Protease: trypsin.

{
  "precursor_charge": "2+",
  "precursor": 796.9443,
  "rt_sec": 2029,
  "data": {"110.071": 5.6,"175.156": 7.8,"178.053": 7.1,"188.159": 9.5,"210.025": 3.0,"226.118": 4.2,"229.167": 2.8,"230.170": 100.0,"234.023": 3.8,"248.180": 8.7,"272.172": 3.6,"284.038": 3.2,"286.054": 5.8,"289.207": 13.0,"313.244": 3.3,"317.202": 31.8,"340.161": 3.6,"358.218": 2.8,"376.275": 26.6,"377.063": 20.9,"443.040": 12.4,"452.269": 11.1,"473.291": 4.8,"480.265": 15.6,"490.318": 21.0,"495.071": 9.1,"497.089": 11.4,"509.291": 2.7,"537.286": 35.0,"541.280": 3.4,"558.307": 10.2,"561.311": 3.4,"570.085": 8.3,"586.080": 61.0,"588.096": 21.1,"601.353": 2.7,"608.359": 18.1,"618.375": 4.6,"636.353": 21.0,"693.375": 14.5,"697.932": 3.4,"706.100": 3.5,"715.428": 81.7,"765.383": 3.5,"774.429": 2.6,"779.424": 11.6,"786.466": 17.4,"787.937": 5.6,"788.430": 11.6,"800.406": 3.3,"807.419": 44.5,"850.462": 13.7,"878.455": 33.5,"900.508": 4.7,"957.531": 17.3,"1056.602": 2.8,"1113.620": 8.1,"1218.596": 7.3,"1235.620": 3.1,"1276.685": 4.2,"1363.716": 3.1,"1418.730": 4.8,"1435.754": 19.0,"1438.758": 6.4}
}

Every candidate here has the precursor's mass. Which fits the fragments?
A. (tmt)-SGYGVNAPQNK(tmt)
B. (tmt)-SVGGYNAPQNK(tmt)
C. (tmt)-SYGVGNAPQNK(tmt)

Best fit: C

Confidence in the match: 0.99
Peaks accounted for: 226.118 = int. PQ, 230.170 = whole tag, 289.207 = a1, 317.202 = b1, 340.161 = int. PQN, 376.275 = y1, 452.269 = a2, 473.291 = y2-NH3, 480.265 = b2, 490.318 = y2, 509.291 = a3, 537.286 = b3, 601.353 = y3-NH3, 608.359 = a4, 618.375 = y3, 636.353 = b4, 693.375 = b5, 715.428 = y4, 779.424 = a6, 786.466 = y5, 787.937 = precursor-H2O²⁺, 788.430 = precursor-NH3²⁺, 807.419 = b6, 850.462 = a7, 878.455 = b7, 900.508 = y6, 957.531 = y7, 1056.602 = y8, 1113.620 = y9, 1276.685 = y10